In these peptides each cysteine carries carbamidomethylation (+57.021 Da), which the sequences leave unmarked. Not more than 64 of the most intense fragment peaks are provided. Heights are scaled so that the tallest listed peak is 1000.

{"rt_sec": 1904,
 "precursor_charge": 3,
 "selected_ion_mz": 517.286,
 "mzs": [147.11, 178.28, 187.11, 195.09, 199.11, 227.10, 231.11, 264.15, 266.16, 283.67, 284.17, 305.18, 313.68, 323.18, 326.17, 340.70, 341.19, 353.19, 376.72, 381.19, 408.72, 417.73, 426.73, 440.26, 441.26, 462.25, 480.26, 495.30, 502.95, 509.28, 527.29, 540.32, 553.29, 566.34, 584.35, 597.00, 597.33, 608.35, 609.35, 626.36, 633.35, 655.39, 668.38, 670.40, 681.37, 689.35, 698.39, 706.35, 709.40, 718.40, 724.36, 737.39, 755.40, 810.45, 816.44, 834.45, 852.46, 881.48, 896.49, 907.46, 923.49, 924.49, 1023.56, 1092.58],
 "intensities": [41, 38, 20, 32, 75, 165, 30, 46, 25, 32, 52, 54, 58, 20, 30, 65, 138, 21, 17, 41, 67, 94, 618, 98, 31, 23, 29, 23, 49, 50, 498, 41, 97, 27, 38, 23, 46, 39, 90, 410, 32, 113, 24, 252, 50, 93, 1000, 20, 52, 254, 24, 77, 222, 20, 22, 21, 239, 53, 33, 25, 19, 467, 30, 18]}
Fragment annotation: b7 698.39; y8²⁺ 426.73; y5 527.29; b9 924.49; y6 626.36; y14²⁺ 718.40; a7 670.40; y8 852.46; y7 755.40; int(PE) 227.10; y3 341.19; y4 440.26; y8-H2O²⁺ 417.73; b6-H2O 609.35; y7-H2O 737.39; int(PE-CO) 199.11; b7-H2O²⁺ 340.70; y6²⁺ 313.68; b6-H2O²⁺ 305.18; y2 284.17; y14-H2O²⁺ 709.40; y5-H2O 509.28; b7-NH3 681.37; y5²⁺ 264.15; int(SVGH) 381.19; y1 147.11; b5 540.32; y6-H2O 608.35; a9 896.49; int(GH) 195.09; y12²⁺ 633.35; b4 441.26; b10 1023.56; int(PEV) 326.17; y2-H2O 266.16; b9-NH3 907.46; y9²⁺ 462.25; y8-H2O 834.45; y3-H2O 323.18; int(VS) 187.11; y9 923.49; b11-H2O 1092.58
Putative peptide: (carb)-AGLRVSAPEVSVGHK, good, 90%
Modified residues: carbamylation on the N-terminus; Calculated mass: 1548.8372 Da; Bond coverage: 13 of 14; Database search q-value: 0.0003; Protein: Neuroblast differentiation-associated protein AHNAK (AHNAK, Q09666); Organism: Homo sapiens; Order not shown by the fragments: G2-L3

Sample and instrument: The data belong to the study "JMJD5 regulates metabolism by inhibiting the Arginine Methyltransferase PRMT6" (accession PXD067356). The study's record names Homo sapiens and Mus musculus. Sample conditions: genotype: JMJD5 catalytically dead mutant. Proteins were digested with trypsin. Fragmentation was carried out by HCD, with Orbitrap Fusion Lumos as the instrument.